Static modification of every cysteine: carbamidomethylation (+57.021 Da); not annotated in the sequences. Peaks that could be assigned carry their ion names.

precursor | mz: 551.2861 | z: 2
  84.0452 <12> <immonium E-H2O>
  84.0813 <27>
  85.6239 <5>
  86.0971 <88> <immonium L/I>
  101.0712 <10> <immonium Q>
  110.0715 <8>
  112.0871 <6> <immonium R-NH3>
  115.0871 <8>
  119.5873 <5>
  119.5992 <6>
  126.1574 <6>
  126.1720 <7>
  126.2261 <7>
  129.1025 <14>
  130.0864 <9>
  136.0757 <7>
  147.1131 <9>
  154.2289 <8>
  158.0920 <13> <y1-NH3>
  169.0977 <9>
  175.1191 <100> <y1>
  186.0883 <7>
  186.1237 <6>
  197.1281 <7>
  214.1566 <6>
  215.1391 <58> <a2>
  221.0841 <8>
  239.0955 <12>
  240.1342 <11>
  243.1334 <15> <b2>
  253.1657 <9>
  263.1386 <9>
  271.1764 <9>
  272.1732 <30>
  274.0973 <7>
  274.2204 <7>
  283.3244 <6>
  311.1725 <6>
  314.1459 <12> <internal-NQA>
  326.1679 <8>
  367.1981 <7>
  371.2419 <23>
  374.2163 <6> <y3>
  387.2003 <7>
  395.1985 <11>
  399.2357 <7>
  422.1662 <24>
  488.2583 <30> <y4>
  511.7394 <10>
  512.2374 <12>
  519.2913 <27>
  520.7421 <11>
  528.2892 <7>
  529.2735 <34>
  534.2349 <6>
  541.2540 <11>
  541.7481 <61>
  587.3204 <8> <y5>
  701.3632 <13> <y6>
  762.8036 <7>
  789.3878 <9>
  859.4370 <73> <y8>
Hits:
* LEGTNVNQAR | confident, 99%
Modified residues: none; Elemental formula: C44H76N16O17; Calculated monoisotopic mass: 1100.5574 Da; Explained intensity: 44%; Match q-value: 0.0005

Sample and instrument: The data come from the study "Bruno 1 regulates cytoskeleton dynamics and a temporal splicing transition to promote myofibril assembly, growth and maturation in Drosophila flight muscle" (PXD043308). Species of origin: Drosophila melanogaster. Experimental condition: material: flight muscle. The proteins were cleaved with trypsin. Instrument = Q Exactive HF; fragmentation = HCD.